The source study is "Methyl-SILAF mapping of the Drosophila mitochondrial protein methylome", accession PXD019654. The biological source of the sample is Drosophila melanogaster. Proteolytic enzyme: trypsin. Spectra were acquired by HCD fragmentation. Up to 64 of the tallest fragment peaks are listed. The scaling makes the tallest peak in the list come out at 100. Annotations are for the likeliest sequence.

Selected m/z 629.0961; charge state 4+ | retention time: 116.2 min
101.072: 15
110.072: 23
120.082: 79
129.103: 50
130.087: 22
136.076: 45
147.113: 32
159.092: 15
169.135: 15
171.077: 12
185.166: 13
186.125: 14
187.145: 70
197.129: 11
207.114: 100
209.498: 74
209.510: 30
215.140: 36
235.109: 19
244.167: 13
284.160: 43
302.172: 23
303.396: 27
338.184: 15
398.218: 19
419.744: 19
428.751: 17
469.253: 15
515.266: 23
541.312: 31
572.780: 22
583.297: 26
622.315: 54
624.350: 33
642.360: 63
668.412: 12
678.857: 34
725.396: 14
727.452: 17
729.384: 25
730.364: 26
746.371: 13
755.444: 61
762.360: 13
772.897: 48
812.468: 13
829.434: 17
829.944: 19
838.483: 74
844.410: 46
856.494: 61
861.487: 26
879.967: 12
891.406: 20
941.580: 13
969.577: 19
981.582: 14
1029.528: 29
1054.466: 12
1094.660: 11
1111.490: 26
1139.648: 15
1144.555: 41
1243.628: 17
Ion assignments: 110.072 is H immonium | 120.082 is F immonium | 129.103 is y1-H2O | 130.087 is y1-NH3 | 147.113 is y1 | 186.125 is int(GK) | 187.145 is int(TL-CO) | 197.129 is int(TL-H2O) | 215.140 is int(TL) | 284.160 is int(TLS-H2O) | 302.172 is int(TLS) | 398.218 is y4 | 419.744 is b8-H2O^2+ | 428.751 is b8^2+ | 469.253 is y5 | 515.266 is y10^2+ | 541.312 is b5 | 572.780 is y11^2+ | 583.297 is y6 | 622.315 is y12^2+ | 624.350 is b6-H2O | 642.360 is b6 | 678.857 is y13^2+ | 727.452 is a7 | 729.384 is y14^2+ | 730.364 is y7 | 755.444 is b7 | 772.897 is y15^2+ | 829.434 is y16^2+ | 838.483 is b8-H2O | 844.410 is y8 | 856.494 is b8 | 879.967 is y17^2+ | 941.580 is a9 | 969.577 is b9 | 1029.528 is y10 | 1139.648 is b11-H2O | 1144.555 is y11 | 1243.628 is y12
Possible peptides:
1. LRDGVTLTLSTLVDGKNFNAGGHK (prob. 99%)
Mods: none
Calculated mass: 2512.3398 Da
Precursor mass error: +6.2 ppm
Matched intensity: 69%
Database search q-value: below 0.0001
From protein: Voltage-dependent anion-selective channel (porin, Q94920)
Organism: Drosophila melanogaster
Precursor neutral mass: 2512.355 Da
Residues whose order the peaks leave open: L1-V5, G15-K16, G21-H23